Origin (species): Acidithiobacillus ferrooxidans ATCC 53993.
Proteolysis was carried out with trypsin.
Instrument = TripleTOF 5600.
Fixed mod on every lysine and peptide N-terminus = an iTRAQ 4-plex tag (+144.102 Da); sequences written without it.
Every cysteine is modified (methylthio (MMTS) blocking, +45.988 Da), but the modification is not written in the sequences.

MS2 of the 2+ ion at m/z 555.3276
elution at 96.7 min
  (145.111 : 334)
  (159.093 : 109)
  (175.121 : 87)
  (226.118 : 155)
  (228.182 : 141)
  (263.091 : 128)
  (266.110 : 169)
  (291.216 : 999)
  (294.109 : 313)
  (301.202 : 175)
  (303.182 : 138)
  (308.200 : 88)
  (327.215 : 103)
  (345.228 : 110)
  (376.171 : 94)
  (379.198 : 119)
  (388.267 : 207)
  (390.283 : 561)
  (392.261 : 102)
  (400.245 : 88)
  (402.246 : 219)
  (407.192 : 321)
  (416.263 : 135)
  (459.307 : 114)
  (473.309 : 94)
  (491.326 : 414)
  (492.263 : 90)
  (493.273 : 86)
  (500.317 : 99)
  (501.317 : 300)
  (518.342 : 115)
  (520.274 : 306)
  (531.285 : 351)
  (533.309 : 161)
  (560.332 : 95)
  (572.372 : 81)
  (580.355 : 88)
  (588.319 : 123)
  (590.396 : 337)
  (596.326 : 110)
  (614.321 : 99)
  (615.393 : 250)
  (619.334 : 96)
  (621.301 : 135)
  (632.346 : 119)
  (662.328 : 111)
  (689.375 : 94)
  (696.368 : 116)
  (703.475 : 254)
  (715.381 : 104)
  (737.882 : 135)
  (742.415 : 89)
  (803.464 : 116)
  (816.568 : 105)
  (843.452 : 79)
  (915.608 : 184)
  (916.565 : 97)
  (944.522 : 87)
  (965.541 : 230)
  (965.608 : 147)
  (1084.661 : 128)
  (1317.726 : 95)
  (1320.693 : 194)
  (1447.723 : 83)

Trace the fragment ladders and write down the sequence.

Precursor at m/z 555.3276 and 2+, hence neutral mass 1108.641 Da.

y ions: C-terminus first, starting mass water plus a proton (19.018):
y1 291.216: +272.198 = K(+144.10)
y2 390.283: +99.067 = V
y3 491.326: +101.043 = T
y4 590.396: +99.070 = V
y5 703.475: +113.079 = L/I
y6 816.568: +113.093 = L/I
Spacing between the final y ion and MH+: 293.08 = C(+45.99) with the terminal +144.10

Stepping through the b ions from the N-terminus, beginning from a proton (1.007):
b1 294.109: +293.102 = C(+45.99) with the terminal +144.10
b2 407.192: +113.083 = L/I
b3 520.274: +113.082 = L/I
b4 619.334: +99.060 = V
Taking water and the last b ion from MH+ leaves 472.30 = a gap (residues unknown)

The spectrum matches CILVTVK, whose calculated mass is 1108.659 Da. The ladders do not distinguish L from I.

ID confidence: 0.99
Assigned peaks: 291.216 y(1), 390.283 y(2), 491.326 y(3), 590.396 y(4), 407.192 b(2), 294.109 b(1), 520.274 b(3), 703.475 y(5), 266.110 a(1), 379.198 a(2), 816.568 y(6), 619.334 b(4)